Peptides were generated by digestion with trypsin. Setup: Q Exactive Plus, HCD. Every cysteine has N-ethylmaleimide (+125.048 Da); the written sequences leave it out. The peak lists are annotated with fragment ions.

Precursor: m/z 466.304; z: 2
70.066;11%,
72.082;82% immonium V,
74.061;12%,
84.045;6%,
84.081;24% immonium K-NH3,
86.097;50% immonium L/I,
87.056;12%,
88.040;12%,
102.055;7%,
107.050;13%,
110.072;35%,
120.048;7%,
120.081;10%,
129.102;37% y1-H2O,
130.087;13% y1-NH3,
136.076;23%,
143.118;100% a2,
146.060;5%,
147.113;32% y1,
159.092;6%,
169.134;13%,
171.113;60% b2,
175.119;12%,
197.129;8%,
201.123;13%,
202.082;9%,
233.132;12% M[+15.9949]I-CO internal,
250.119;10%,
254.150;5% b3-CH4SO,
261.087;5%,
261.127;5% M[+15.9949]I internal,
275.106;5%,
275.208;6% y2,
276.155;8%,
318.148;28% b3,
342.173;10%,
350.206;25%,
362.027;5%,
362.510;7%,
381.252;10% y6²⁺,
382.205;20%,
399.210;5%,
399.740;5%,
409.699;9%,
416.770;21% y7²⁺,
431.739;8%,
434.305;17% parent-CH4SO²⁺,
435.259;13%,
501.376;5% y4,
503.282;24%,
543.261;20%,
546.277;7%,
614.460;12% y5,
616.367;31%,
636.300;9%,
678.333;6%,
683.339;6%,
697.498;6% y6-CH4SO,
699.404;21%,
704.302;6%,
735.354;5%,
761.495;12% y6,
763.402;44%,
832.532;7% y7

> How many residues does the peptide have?
Number of residues: 8.

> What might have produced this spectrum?
VAM[+15.9949]ILLKK
Posterior probability: 0.99

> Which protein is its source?
HMG-coA reductase degradation 3, isoform A (Hrd3, Q9V415), residues 168 to 175.

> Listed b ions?
b2 and b3.

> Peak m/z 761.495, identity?
The ion at m/z 761.495 is y6, corresponding to the last 6 residues (MILLKK), charge 1+.